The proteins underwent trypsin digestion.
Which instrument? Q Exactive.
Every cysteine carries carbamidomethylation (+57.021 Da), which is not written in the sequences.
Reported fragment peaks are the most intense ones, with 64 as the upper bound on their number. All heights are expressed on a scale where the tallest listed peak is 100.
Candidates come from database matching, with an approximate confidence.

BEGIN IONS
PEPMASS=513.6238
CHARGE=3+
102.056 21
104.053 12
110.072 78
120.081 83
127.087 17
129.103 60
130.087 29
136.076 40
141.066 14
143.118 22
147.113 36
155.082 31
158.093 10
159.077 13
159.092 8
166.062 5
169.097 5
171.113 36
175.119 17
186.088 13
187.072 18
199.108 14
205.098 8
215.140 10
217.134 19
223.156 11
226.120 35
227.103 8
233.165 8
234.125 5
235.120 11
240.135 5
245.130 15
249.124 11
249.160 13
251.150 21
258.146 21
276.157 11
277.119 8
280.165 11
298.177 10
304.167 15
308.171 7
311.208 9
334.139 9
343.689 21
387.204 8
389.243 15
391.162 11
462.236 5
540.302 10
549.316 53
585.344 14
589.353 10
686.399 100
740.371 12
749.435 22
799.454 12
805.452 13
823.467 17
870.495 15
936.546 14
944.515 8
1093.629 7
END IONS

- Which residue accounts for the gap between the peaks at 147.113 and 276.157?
  Spacing 129.044 -> glutamate (E), residue mass 129.043.

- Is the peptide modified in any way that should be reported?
  Modifications to report: none.

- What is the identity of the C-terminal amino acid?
  Lysine (K)

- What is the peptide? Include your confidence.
  IGEFGVLHPTVLEK
P(correct): 99%

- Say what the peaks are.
  102.056: immonium E, 110.072: immonium H, 120.081: immonium F, 129.103: y1-H2O, 130.087: y1-NH3, 143.118: a2, 147.113: y1, 171.113: b2, 258.146: y2-H2O, 276.157: y2, 280.165: int(PTV-H2O), 298.177: int(PTV), 304.167: int(FGV), 334.139: int(GEF), 389.243: y3, 391.162: int(GEFG), 540.302: int(PTVLE), 589.353: y5, 686.399: y6, 805.452: y7-H2O, 823.467: y7, 936.546: y8

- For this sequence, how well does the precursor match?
  theoretical_mz=513.6241; error=-0.6 ppm.

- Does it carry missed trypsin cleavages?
  It has none.

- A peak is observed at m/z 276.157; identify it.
  Identity of m/z 276.157: y2 - the last 2 residues (EK), charge 1+.

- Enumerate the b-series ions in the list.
  b2.